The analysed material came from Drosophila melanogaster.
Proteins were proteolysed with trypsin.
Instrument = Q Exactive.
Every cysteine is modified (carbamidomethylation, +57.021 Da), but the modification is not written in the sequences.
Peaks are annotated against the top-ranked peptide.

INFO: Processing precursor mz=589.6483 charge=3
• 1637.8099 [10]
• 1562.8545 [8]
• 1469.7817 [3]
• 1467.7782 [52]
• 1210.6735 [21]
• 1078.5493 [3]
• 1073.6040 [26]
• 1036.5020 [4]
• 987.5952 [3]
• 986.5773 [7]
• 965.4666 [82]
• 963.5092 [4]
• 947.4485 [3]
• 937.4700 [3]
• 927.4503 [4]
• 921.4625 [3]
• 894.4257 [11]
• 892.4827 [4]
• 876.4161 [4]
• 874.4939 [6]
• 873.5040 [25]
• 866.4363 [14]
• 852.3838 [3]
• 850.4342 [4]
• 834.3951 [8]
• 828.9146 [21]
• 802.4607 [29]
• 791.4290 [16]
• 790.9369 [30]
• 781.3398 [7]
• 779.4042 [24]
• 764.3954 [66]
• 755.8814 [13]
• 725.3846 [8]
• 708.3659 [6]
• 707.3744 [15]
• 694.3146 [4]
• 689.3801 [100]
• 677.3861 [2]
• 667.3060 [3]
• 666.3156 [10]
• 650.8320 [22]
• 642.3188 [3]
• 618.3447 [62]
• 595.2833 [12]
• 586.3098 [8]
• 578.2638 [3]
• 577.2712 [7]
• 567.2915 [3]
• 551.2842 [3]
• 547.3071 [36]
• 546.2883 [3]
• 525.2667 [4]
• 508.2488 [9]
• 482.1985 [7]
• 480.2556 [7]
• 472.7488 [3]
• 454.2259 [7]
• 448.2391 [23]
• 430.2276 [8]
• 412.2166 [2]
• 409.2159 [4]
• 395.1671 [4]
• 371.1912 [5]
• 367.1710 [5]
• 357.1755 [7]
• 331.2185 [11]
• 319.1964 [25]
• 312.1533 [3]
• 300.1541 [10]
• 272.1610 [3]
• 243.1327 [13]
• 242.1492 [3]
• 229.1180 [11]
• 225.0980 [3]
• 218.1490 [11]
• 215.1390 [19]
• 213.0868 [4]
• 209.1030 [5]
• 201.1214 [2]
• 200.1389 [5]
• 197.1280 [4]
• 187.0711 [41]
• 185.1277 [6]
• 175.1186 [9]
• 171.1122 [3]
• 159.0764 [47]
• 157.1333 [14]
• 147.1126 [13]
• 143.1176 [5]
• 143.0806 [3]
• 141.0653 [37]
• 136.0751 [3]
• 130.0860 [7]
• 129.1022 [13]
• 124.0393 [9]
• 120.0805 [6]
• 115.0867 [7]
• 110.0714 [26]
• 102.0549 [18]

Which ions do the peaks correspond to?
147.1126 y1 +K | 218.1490 y2 +A | 319.1964 y3 +T | 448.2391 y4 +E | 547.3071 y5 +V | 618.3447 y6 +A | 689.3801 y7 +A | 802.4607 y8 +I | 873.5040 y9 +A | 986.5773 y10 +L | 1210.6735 y12 +HS | 1467.7782 y15 +DAA | 790.9369 y16++ +L | 187.0711 b2 +GE | 300.1541 b3 +L | 694.3146 b7 | 781.3398 b8 +S | 894.4257 b9 +L | 965.4666 b10 +A | 1078.5493 b11 +I | 129.1022 y1-H2O | 130.0860 y1-NH3 | 200.1389 y2-H2O | 201.1214 y2-NH3 | 430.2276 y4-H2O | 725.3846 y15-H2O++ | 1562.8545 y16-H2O | 876.4161 b9-H2O | 947.4485 b10-H2O | 159.0764 a2 | 272.1610 a3 | 666.3156 a7 | 866.4363 a9 | 937.4700 a10 | 115.0867 int. AA-CO | 143.0806 int. AA | 143.1176 int. AV-CO | 157.1333 int. LA-CO | 171.1122 int. AV | 185.1277 int. LA | 209.1030 int. AH | 215.1390 int. EL-CO | 225.0980 int. HS | 229.1180 int. LD | 242.1492 int. AAV | 243.1327 int. EL | 367.1710 int. AAHS | 371.1912 int. LDAA | 395.1671 int. DAAH | 409.2159 int. AHSL | 102.0549 imm E | 110.0714 imm H

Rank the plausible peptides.
GELDAAHSLAIAAVETAK
Estimated confidence: high

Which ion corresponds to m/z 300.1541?
At m/z 300.1541: b3, corresponding to the first 3 residues (GEL), charge 1+.